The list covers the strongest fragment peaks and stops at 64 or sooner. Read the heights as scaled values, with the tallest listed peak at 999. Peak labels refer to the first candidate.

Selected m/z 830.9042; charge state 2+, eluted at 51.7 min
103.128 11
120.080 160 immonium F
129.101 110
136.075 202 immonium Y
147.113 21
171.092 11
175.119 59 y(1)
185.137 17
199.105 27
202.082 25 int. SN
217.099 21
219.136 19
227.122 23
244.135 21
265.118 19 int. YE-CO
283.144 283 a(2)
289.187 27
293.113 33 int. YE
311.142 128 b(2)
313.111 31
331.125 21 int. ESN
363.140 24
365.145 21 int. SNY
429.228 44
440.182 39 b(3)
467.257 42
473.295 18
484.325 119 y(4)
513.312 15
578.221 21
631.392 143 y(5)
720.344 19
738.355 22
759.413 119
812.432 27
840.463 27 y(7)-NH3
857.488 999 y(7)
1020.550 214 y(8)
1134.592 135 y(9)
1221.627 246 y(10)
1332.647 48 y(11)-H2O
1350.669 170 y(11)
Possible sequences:
  FYESNYPEFPVLR | almost certain
Precursor mass error: +0.3 ppm; Backbone bonds with an ion: 8 of 12

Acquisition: Protease used: trypsin.